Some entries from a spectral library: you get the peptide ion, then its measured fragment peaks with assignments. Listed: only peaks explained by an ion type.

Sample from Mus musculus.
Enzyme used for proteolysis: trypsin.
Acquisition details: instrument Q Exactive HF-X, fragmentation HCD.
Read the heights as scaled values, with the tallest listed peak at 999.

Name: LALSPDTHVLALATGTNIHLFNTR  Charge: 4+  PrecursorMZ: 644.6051
110.072 196 imm H
120.081 999 imm F
157.134 748 a2
175.119 170 y1
185.129 793 b2
298.213 105 b3
394.213 131 y6^2+
550.263 117 int(PDTHV)
586.811 124 y10^2+
637.338 202 y11^2+
650.363 237 y5
672.858 173 y12^2+
729.396 126 y13^2+
731.059 478 y20^3+
760.071 335 y21^3+
760.404 563 y21^3+ isotope
764.917 147 y14^2+
787.421 337 y6
821.451 357 y15^2+
934.497 100 b9
1014.547 96 y8
1047.576 90 b10
1172.619 187 y10
Probability: 0.99